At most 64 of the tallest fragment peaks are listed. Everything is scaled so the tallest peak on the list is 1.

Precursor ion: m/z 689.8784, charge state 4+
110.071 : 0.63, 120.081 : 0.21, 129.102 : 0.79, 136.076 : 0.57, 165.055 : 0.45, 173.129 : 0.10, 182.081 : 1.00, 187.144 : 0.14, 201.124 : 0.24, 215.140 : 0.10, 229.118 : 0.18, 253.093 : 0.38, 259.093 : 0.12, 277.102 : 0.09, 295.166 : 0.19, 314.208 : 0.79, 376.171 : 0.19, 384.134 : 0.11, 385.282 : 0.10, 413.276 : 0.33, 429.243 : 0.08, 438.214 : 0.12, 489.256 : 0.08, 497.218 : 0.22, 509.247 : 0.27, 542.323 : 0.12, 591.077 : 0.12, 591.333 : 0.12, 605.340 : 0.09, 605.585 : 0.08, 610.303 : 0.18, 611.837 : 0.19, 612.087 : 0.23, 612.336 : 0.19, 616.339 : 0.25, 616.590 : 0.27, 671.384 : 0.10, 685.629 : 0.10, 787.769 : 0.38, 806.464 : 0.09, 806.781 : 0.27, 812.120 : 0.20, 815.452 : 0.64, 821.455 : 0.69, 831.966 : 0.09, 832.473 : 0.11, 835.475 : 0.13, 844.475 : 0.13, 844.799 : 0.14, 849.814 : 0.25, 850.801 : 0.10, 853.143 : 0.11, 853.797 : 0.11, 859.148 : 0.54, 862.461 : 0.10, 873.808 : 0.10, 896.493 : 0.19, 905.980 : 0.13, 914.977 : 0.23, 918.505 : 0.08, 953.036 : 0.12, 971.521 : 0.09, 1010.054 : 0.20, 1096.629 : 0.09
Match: HDMILKNIEKIKRPRSSNAETLY
Confidence in the match: 99%
Alternatives: none close
PTMs: none | Theoretical neutral mass: 2755.4803 Da | Species: Homo sapiens
Explained peaks: 110.071 imm. H | 136.076 imm. Y | 182.081 y1 | 187.144 internal-TL-CO | 215.140 internal-TL | 253.093 b2 | 295.166 y2 | 384.134 b3 | 497.218 b4 | 610.303 b5 | 611.837 b10^2 | 612.336 b10^2+i | 685.629 parent-NH3^4 | 787.769 b20^3 | 821.455 b21^3 | 831.966 y14^2 | 832.473 y14^2+i | 835.475 y21^3 | 859.148 b22^3 | 873.808 y22^3 | 896.493 y15^2 | 953.036 y16^2 | 1010.054 y17^2

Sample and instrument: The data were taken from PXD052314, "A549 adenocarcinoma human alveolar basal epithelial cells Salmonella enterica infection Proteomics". Species listed for the study: Escherichia coli and Homo sapiens. Sample details: strain: A549; material: cells. The peptides were analyzed without enzymatic digestion. Mass spectrometer: Orbitrap Exploris 480. Fragmentation method: HCD.